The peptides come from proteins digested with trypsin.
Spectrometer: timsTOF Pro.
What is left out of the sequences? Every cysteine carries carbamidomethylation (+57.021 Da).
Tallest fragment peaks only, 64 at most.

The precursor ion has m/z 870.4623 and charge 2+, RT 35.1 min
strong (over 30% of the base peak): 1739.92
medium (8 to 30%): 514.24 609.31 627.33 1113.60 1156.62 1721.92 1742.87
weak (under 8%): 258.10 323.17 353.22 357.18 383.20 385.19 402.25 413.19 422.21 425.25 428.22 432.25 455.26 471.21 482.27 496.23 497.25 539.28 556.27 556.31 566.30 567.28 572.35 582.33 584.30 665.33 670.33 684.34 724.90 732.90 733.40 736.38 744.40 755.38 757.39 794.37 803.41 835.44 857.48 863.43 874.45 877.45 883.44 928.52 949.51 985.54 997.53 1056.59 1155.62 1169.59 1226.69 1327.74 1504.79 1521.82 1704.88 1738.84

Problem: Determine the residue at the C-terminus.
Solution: Arginine, symbol R.

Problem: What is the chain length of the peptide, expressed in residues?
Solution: 18 residues.

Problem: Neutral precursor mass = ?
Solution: Take the m/z, subtract 1.00728, multiply what remains by 2, and you get 1738.910 Da.

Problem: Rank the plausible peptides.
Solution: AFGHTIGAGAIGDAVNIR
ID confidence: 99%
Other contenders: -

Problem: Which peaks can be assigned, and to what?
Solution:
y3	402.25
y5	572.35
y7	744.40
y8	857.48
y9	928.52
y10	985.54
y11	1056.59
y12	1113.60
y13	1226.69
y14	1327.74
y15^2+	732.90
y16	1521.82
b4	413.19
b5	514.24
b6	627.33
b8	755.38
b10	883.44
y16-NH3	1504.79
b5-H2O	496.23
b6-H2O	609.31
parent	1739.92
int AIGD	357.18
y15^2+ M+1	733.40
Likely interfering peptide: LNAEGVPALAYHAGLDK/2 at m/z 869.96, with b4 428.22, b6 584.30, y7 803.41, y11 1155.62